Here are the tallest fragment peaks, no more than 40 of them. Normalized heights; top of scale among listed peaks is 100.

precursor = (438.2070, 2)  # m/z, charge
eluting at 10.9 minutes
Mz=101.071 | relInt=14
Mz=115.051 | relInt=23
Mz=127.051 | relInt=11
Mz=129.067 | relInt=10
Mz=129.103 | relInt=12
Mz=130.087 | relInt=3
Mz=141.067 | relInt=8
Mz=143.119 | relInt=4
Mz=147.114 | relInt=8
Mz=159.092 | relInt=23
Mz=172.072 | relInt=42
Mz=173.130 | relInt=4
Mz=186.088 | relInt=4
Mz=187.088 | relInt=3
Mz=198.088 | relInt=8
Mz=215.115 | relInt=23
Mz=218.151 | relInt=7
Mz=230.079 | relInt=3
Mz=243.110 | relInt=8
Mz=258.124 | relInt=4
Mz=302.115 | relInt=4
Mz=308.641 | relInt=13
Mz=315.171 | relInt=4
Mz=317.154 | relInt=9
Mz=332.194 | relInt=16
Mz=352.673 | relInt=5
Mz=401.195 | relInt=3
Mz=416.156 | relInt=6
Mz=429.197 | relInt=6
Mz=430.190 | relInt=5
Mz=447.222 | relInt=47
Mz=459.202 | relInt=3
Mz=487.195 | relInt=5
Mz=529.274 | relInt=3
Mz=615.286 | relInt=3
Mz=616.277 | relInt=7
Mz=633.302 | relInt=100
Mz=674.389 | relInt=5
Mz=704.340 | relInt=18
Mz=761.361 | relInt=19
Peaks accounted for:
147.114 → y1
218.151 → y2
332.194 → y3
447.222 → y4
633.302 → y5
317.154 → y5^2
704.340 → y6
352.673 → y6^2
761.361 → y7
115.051 → b2
172.072 → b3
243.110 → b4
129.103 → y1-18
130.087 → y1-17
315.171 → y3-17
615.286 → y5-18
616.277 → y5-17
308.641 → y5-17^2
215.115 → a4
429.197 → prec-18^2
101.071 → internal-GA-28
129.067 → internal-GA
186.088 → internal-NA
230.079 → internal-DN
258.124 → internal-AW
302.115 → internal-WD
416.156 → internal-WDN
487.195 → internal-AWDN
159.092 → W immonium
Proposed peptides: {"GGGAWDNAK": 0.99}
Chemical formula: C37H54N12O13
Theoretical neutral mass: 874.3933 Da
Bonds covered: 7 of 8
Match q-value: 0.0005
Precursor neutral mass: 874.399 Da
Cleavage: one end was not made by the enzyme
Stretches of unproven order: none

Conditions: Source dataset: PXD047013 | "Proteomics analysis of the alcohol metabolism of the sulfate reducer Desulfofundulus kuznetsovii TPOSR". Sample from Desulfofundulus sp. TPOSR. Conditions of this sample: strain: TPOSR (DSM 110707); genome: GCF_011393055.1; material: cells; treatment: methanol (20 mM) as electron donor; time: mid-exponential phase. The digesting enzyme was trypsin. Setup: Orbitrap Exploris 480, HCD.